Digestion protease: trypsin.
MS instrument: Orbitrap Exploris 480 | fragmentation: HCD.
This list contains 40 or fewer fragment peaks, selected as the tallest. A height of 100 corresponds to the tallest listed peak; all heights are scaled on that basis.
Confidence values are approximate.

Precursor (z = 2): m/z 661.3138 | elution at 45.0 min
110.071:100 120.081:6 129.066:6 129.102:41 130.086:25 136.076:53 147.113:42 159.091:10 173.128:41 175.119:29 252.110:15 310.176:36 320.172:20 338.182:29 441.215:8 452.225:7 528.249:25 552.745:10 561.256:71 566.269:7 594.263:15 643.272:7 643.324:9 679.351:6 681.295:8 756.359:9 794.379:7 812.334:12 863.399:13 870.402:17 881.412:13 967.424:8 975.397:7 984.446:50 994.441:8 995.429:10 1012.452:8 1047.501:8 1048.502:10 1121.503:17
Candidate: SIHNNLDSMYK
Conf.: 99%
PTMs: none; Elemental formula: C56H88N16O19S; Monoisotopic mass: 1320.6132 Da; Error: -0.1 ppm; Backbone bonds with an ion: 9 of 10; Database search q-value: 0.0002; Order taken from the database: S1-I2
Fragment ions: 147.113 [y_1], 310.176 [y_2], 441.215 [y_3], 528.249 [y_4], 643.272 [y_5], 756.359 [y_6], 870.402 [y_7], 984.446 [y_8], 1121.503 [y_9], 561.256 [y_9²⁺], 338.182 [b_3], 452.225 [b_4], 566.269 [b_5], 679.351 [b_6], 794.379 [b_7], 881.412 [b_8], 1012.452 [b_9], 129.102 [y_1-H2O], 130.086 [y_1-NH3], 967.424 [y_8-NH3], 552.745 [y_9-NH3²⁺], 320.172 [b_3-H2O], 863.399 [b_8-H2O], 994.441 [b_9-H2O], 995.429 [b_9-NH3], 173.128 [a_2], 252.110 [internal-HN], 110.071 [immonium H], 136.076 [immonium Y]